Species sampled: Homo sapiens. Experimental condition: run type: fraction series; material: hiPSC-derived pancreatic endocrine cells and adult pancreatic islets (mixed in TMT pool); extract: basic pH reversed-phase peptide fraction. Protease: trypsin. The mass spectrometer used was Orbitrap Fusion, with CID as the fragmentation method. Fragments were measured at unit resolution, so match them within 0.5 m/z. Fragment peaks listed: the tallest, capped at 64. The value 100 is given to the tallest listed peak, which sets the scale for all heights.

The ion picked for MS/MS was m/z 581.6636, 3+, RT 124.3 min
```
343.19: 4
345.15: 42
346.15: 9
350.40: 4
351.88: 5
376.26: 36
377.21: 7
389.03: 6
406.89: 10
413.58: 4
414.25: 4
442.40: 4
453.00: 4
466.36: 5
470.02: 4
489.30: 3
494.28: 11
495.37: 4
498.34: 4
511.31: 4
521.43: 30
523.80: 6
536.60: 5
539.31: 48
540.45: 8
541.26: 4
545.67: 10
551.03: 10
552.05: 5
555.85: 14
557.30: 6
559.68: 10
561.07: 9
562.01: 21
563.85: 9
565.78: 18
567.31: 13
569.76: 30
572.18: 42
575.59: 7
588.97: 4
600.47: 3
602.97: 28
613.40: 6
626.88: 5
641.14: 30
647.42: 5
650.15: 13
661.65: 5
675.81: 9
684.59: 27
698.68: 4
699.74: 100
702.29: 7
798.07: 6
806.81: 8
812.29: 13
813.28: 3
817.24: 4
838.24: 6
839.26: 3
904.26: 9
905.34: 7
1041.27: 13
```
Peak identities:
- b1, 343.19
- y1, 376.26
- y1 isotope, 377.21
- b5 2+, 406.89
- y5 2+, 466.36
- b7 2+, 521.43
- y2, 539.31
- y2 isotope, 540.45
- y7 2+ or a3, 572.18
- b3, 600.47
- b8 2+, 602.97
- b9 2+, 684.59
- y3, 702.29
- b5, 812.29
- b5 isotope, 813.28
What it could be:
  [+229.1629]-LQEVLNDYYK[+229.1629] [99%]
Precursor error: +1.9 ppm | Share of listed intensity explained: 34% | Bond coverage: 6 of 9 | Protein match: Protein LTV1 homolog (LTV1, Q96GA3) | Precursor neutral mass: 1741.969 Da